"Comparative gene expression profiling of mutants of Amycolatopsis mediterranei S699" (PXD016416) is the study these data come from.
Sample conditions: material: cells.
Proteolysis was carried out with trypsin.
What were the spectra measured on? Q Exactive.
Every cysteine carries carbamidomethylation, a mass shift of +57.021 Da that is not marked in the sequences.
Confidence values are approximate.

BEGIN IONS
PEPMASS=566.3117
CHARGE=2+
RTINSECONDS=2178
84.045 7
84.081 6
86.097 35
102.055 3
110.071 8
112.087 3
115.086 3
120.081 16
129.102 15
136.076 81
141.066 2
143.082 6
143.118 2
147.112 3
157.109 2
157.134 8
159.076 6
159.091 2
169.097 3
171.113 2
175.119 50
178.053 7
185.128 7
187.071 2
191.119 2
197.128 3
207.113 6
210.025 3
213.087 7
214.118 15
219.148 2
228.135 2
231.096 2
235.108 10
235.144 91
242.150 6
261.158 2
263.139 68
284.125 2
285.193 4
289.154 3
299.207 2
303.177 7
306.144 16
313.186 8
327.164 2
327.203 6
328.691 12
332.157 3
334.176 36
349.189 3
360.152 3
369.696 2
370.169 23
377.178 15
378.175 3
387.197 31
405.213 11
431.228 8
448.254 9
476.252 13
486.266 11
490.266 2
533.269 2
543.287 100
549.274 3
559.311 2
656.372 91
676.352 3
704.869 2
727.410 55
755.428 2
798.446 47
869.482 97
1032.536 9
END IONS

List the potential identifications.
VYAAAIGVPDR, probability 0.99

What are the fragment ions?
y1 at 175.119, y3 at 387.197, y4 at 486.266, y5 at 543.287, y6 at 656.372, y6(2+) at 328.691, y7 at 727.410, y8 at 798.446, y9 at 869.482, y10 at 1032.536, b2 at 263.139, b3 at 334.176, b4 at 405.213, b5 at 476.252, y1-18 at 157.109, y3-17 at 370.169, a2 at 235.144, a5 at 448.254, internal AA-28 at 115.086, internal AA at 143.082, internal IG-28 at 143.118, internal AI-28 at 157.134, internal IG at 171.113, internal AI at 185.128, internal VP at 197.128, internal YA-28 at 207.113, internal PD at 213.087, internal AAA at 214.118, internal YA at 235.108, internal AIG at 242.150, internal YAA at 306.144, internal AAIG at 313.186, internal AAAI at 327.203, L/I immonium at 86.097, R-17 immonium at 112.087, Y immonium at 136.076

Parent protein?
ABC transport system ATP-binding protein (RAM_40830, A0A9R0UDB1), residues 102 to 112.